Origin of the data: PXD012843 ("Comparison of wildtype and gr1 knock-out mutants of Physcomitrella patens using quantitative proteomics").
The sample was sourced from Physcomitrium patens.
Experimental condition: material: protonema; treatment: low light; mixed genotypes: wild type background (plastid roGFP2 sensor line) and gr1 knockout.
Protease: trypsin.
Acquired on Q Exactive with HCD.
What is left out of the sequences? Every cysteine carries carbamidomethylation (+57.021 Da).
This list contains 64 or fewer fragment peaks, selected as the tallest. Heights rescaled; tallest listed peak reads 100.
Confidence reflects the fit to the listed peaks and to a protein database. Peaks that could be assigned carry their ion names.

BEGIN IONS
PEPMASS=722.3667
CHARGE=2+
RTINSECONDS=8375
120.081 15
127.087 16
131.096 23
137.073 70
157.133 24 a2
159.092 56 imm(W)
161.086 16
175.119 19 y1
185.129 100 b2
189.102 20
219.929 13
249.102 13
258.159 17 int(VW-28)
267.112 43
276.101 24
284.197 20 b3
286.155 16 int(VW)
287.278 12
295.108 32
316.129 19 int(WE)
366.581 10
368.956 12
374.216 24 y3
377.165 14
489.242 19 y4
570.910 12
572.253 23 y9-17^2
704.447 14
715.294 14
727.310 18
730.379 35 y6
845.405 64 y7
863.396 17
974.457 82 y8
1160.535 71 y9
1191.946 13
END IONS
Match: LAVWEDLQDQAR - near certain, 99%
Modified residues: none
Theoretical neutral mass: 1442.7154 Da
Precursor error: +2.4 ppm
Explained intensity: 58%
Backbone bonds with an ion: 8 of 11
Protein: Uncharacterized protein (LOC112290514, A0A2K1JMS4)
Residues: 658-669
Neutral mass: 1442.719 Da